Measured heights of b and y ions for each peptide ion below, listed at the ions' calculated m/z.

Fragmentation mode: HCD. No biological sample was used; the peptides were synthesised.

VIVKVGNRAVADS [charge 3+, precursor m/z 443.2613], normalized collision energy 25
106.050 [53](y1) 213.160 [47](b2) 221.077 [24](y2) 292.114 [3](y3) 312.228 [7](b3)
433.782 [2](b8²⁺) 440.323 [4](b4) 469.301 [8](b9²⁺) 508.778 [18](y10²⁺) 518.835 [16](b10²⁺)
539.392 [5](b5) 554.353 [24](b11²⁺) 558.312 [82](y11²⁺) 611.867 [100](b12²⁺) 614.854 [30](y12²⁺)
732.363 [1](y7) 789.385 [7](y8) 888.453 [15](y9) 937.594 [1](b9) 1016.548 [1](y10)

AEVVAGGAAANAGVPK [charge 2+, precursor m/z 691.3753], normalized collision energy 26
147.113 [6](y1) 201.087 [41](b2) 244.166 [55](y2) 300.155 [81](b3) 343.234 [4](y3)
399.224 [36](b4) 400.255 [8](y4) 456.749 [2](y11²⁺) 470.261 [20](b5) 471.293 [5](y5)
492.267 [4](y12²⁺) 527.282 [6](b6) 541.801 [6](y13²⁺) 584.304 [6](b7) 585.336 [10](y6)
591.336 [2](y14²⁺) 655.341 [8](b8) 656.373 [18](y7) 726.378 [7](b9) 727.410 [20](y8)
797.415 [4](b10) 798.447 [11](y9) 855.468 [25](y10) 911.458 [3](b11) 912.490 [100](y11)
982.495 [5](b12) 983.527 [97](y12) 1039.517 [5](b13) 1082.595 [31](y13) 1138.585 [10](b14)
1181.664 [5](y14)

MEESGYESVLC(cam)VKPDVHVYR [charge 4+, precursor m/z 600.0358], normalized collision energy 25
175.119 [2](y1) 261.090 [98](b2) 287.658 [10](y4²⁺) 337.193 [68](y5²⁺) 338.182 [6](y2)
390.133 [23](b3) 437.251 [10](y3) 443.233 [11](y7²⁺) 462.583 [12](y11³⁺) 477.165 [6](b4)
495.606 [5](y12³⁺) 507.280 [16](y8²⁺) 524.617 [15](y13³⁺) 534.186 [3](b5) 556.814 [9](y9²⁺)
567.631 [16](y14³⁺) 574.310 [3](y4) 621.986 [22](y15³⁺) 636.830 [53](y10²⁺) 640.993 [32](y16³⁺)
654.297 [2](b17³⁺) 670.003 [40](y17³⁺) 673.378 [5](y5) 693.372 [90](y11²⁺) 697.250 [6](b6)
713.018 [37](y18³⁺) 742.906 [26](y12²⁺) 756.032 [12](y19³⁺) 786.422 [100](y13²⁺) 826.292 [2](b7)
850.943 [87](y14²⁺) 862.879 [6](b15²⁺) 885.458 [23](y7) 913.324 [5](b8) 932.475 [12](y15²⁺)
960.985 [26](y16²⁺) 1004.501 [23](y17²⁺) 1012.393 [2](b9) 1013.553 [5](y8)